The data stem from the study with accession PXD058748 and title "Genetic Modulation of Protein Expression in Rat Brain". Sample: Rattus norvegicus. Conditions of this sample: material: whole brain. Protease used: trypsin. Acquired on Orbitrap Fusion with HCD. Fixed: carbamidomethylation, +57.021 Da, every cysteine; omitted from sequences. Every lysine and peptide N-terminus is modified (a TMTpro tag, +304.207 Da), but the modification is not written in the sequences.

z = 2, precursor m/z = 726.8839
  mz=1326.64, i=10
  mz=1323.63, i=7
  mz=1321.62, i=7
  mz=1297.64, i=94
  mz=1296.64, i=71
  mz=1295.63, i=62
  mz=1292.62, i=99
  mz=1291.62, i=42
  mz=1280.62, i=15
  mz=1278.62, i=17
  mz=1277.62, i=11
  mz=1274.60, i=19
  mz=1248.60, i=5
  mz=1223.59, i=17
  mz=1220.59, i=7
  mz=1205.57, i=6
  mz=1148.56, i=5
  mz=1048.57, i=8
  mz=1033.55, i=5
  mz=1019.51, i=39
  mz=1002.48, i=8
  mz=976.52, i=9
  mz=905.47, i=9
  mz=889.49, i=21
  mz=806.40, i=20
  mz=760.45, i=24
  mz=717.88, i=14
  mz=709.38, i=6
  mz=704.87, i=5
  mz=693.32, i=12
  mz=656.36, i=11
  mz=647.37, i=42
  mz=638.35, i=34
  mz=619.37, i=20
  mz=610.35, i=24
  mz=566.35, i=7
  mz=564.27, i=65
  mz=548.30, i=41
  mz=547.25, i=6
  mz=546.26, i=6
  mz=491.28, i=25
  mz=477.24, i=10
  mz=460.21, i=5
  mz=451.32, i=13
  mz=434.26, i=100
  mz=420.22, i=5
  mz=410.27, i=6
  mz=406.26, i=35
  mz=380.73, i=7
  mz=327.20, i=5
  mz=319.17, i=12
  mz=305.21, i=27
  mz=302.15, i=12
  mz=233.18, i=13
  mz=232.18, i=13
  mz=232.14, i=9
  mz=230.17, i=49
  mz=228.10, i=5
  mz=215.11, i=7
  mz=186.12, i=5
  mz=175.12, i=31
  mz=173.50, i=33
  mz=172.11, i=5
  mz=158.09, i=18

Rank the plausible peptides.
ENVLESGTSGR (prob. 0.99)

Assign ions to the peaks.
434.26 (b1), 564.27 (y6), 647.37 (b3), 548.30 (b2), 1019.51 (y10), 406.26 (a1), 175.12 (y1), 305.21 (cleaved tag), 760.45 (b4), 889.49 (b5), 806.40 (y8), 619.37 (a3), 158.09 (y1-17), 717.88 (parent-18^2+), 319.17 (y3), 302.15 (y3-17), 693.32 (y7), 477.24 (y5), 976.52 (b6), 905.47 (y9), 232.14 (y2), 1002.48 (y10-17), 215.11 (y2-17), 546.26 (y6-18), 547.25 (y6-17), 460.21 (y5-17), 327.20 (NVL internal), 1033.55 (b7), 420.22 (y4)

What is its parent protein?
Kirre like nephrin family adhesion molecule 3 (Kirrel3, A0A8I5ZQV3), residues 457 to 467.

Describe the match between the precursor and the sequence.
With a calculated m/z of 726.8843, the error comes to -0.6 ppm.